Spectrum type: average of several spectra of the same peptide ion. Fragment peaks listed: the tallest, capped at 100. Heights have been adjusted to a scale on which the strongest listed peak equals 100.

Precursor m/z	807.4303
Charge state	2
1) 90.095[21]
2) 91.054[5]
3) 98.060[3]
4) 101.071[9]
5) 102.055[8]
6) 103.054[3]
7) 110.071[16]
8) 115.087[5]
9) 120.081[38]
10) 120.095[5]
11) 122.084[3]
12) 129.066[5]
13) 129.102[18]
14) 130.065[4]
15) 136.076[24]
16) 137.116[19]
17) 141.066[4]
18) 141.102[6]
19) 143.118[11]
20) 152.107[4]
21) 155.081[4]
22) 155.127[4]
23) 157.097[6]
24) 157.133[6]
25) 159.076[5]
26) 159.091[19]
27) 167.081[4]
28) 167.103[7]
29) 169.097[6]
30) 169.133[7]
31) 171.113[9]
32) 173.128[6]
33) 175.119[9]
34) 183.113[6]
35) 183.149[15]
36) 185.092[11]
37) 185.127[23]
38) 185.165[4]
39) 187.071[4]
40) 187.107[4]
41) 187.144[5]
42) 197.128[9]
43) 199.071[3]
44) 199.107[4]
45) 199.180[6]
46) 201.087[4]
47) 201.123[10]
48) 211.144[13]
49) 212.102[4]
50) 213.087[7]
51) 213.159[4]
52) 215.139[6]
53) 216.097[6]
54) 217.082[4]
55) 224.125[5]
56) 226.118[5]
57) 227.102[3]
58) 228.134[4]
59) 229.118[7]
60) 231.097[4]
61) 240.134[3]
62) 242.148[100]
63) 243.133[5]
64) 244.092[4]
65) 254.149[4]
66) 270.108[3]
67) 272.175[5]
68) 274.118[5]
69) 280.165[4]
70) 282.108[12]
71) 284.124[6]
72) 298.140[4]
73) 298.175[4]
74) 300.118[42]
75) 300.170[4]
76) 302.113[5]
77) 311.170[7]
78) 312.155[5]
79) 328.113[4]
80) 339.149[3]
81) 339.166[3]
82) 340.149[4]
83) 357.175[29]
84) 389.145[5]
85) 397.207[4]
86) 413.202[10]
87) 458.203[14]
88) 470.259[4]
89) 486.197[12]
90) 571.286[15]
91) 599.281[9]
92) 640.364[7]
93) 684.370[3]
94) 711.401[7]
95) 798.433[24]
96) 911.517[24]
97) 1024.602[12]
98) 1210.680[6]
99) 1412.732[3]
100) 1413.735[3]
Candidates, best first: {"LPSDWLLSAGLIN[+0.9840]GR[+0.9840]": 0.90}
Monoisotopic mass: 1612.8461 Da
From protein: 5-methyltetrahydropteroyltriglutamate--homocysteine methyltransferase (metE, P25665)
Position in protein: 280-294
Taxon: Escherichia coli
Explained peaks: b2 211.144 | b3 298.175 | b4 413.202 | b5 599.281 | y1-17 159.076 | y2-17 216.097 | b3-18 280.165 | a2 183.149 | a5 571.286 | parent-18(2+) 798.433 | imm(W) 159.091

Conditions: Origin (species): Escherichia coli. The technique used to fragment the peptides was HCD.